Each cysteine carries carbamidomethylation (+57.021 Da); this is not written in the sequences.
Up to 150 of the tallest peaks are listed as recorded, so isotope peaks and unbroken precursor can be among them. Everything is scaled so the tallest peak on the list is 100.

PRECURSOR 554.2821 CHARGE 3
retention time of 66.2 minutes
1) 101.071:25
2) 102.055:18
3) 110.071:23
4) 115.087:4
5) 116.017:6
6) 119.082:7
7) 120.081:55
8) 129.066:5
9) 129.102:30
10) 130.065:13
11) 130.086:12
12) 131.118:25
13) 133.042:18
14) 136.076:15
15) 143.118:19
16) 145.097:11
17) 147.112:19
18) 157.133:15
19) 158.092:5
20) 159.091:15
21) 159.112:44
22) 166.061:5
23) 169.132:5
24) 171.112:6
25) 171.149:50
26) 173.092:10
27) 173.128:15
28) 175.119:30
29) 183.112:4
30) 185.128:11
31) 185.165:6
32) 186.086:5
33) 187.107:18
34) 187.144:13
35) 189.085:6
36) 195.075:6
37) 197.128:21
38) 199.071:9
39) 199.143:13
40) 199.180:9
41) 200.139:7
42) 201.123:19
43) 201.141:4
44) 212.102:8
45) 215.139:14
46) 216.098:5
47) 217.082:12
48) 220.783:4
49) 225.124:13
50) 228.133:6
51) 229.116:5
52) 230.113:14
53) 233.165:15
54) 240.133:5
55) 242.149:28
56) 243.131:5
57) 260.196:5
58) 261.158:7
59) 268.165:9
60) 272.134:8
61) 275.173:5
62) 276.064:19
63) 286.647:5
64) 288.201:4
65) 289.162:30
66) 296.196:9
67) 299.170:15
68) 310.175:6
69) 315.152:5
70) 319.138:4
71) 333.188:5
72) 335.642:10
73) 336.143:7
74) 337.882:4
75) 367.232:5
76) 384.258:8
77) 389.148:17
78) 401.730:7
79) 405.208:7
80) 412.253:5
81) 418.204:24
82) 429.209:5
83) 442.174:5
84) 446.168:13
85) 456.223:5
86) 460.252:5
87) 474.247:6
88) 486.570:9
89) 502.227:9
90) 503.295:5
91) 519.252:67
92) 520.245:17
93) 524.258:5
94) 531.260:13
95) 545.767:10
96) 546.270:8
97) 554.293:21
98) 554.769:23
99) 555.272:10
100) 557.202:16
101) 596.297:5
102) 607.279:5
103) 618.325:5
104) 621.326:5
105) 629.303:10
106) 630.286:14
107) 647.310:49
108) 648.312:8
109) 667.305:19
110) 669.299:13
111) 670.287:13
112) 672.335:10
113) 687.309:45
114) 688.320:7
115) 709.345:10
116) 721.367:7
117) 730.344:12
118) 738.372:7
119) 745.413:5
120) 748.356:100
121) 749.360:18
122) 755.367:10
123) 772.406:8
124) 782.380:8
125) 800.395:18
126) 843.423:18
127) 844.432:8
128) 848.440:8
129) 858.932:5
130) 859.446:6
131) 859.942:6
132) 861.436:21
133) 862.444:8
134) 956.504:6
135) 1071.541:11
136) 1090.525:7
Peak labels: 175.119 is y1, 289.162 is y2, 418.204 is y3, 519.252 is y4, 647.310 is y5, 748.356 is y6, 861.436 is y7, 242.149 is b2, 299.170 is b3, 412.253 is b4, 687.309 is b6, 800.395 is b7, 158.092 is y1-NH3, 272.134 is y2-NH3, 502.227 is y4-NH3, 629.303 is y5-H2O, 630.286 is y5-NH3, 315.152 is y5-H2O++, 730.344 is y6-H2O, 843.423 is y7-H2O, 956.504 is y8-H2O, 1071.541 is y9-H2O, 225.124 is b2-NH3, 669.299 is b6-H2O, 670.287 is b6-NH3, 782.380 is b7-H2O, 384.258 is a4, 772.406 is a7, 389.148 is LCD internal, 446.168 is GLCD internal, 101.071 is Imm-Q, 102.055 is Imm-E, 133.042 is Imm-C(cam), 648.312 is y5 isotope, 688.320 is b6 isotope, 749.360 is y6 isotope, 844.432 is y7-H2O isotope, 862.444 is y7 isotope
Leading candidate: LQGLCDLLTQTENR, probability 0.99
Modifications: only the fixed ones | Molecular formula: C68H117N21O25S | Calculated monoisotopic mass: 1659.8250 Da | Share of listed intensity explained: 41% | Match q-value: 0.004 | Stretches of unproven order: L1-Q2, C5-D6

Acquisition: The study covers Mus musculus and Rattus norvegicus. Sample details: material: brain plasma membrane-enriched fraction; genotype: TRPC1 knockout; treatment: affinity purification with anti-TRPC1 antibodies (1A+1B); extract: solubilised in ComplexioLyte CL-91. The digest was prepared with trypsin.